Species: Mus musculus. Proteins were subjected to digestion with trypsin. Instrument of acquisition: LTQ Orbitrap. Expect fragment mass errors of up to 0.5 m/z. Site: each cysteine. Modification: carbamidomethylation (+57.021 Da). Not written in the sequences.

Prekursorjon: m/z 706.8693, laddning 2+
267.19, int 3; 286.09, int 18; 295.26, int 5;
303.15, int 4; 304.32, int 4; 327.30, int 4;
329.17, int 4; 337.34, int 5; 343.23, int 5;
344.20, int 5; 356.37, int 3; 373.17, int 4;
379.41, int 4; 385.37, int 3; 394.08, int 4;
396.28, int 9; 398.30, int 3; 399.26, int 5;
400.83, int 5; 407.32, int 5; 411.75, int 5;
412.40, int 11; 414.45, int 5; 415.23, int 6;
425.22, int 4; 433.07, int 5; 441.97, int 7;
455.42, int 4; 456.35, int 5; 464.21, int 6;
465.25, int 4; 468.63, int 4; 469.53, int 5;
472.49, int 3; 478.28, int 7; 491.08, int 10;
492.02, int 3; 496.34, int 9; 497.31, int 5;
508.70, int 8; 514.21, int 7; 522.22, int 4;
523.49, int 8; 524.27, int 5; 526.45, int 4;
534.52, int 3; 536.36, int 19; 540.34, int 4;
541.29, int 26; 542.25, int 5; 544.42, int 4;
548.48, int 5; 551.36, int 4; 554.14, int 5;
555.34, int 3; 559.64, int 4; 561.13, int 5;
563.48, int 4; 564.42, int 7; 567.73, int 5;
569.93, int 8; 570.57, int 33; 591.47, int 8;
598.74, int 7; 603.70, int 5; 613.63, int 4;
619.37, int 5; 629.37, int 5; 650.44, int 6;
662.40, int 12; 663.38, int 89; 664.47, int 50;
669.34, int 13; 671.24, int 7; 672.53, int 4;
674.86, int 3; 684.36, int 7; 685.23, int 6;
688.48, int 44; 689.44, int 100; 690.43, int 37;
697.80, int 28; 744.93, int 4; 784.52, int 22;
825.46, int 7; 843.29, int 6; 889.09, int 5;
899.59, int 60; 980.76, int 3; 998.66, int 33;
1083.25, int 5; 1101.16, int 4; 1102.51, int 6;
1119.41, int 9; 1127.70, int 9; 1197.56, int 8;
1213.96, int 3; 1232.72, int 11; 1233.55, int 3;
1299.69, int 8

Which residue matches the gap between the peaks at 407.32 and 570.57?
The gap amounts to 163.25; the matching residue is tyrosine (Y) at residue mass 163.06.

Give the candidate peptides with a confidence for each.
LGDEVDDVYLIR(+6) [confident, 99%]

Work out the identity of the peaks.
y3 +LIR(+6) 407.32
y4 +Y 570.57
y5 +V 669.34
y6 +D 784.52
y7 +D 899.59
y8 +V 998.66
y9 +E 1127.70
y11 +GD 1299.69
b3 +LGD 286.09
b4 +E 415.23
b6 +VD 629.37
b11 1232.72
y8-18^2+ 491.08
b5-18 496.34
b8-18 825.46
prec-18^2+ 697.80
b11 isotope 1233.55

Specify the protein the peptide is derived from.
G-rich sequence factor 1 (Grsf1, Q8C5Q4), residues 141 to 152.

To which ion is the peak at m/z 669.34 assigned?
The m/z 669.34 peak is y5, meaning the last 5 residues (VYLIR), charge 1+.

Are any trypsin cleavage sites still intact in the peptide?
It has none.